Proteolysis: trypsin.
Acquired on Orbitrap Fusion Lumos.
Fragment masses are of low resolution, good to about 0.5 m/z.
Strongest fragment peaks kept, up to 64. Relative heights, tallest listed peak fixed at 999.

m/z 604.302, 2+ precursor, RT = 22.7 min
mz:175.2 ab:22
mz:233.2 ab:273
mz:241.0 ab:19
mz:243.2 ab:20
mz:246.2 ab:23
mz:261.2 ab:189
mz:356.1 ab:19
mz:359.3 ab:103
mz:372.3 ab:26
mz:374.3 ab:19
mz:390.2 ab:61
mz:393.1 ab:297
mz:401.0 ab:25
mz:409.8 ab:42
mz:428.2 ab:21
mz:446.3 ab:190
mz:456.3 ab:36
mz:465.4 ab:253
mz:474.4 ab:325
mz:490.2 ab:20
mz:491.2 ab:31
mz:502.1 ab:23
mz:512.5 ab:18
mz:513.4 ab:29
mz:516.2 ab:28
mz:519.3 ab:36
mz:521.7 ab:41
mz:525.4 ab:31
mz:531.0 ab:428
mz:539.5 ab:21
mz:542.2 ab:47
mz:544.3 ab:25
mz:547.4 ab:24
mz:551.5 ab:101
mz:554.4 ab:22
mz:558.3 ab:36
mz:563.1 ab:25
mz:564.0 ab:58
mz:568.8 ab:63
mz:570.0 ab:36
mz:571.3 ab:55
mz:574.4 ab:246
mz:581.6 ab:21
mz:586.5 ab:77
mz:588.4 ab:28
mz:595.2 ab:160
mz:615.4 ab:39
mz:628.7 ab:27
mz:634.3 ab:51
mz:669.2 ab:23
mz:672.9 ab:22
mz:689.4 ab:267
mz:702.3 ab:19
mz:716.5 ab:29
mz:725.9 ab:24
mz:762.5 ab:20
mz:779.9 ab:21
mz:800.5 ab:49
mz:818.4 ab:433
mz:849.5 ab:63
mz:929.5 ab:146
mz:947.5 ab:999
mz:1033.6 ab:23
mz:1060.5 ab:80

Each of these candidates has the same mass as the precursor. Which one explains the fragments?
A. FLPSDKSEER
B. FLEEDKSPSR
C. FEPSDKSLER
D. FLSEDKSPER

(B)

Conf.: confident, 99%
Fragment assignments: y1 = 175.2; a2 = 233.2; b2-H2O = 243.2; b2 = 261.2; y3 = 359.3; b3-H2O = 372.3; b3 = 390.2; y7++ = 409.8; y4-H2O = 428.2; y4 = 446.3; y8-H2O++ or b8-NH3++ = 465.4; y8++ = 474.4; a4 = 491.2; b4 = 519.3; y9++ = 531.0; y5 = 574.4; p-H2O++ = 595.2; b5 = 634.3; y6 = 689.4; b6 = 762.5; y7-H2O = 800.5; y7 = 818.4; b7 = 849.5; b8-NH3 or y8-H2O = 929.5; y8 = 947.5; b9 = 1033.6; y9 = 1060.5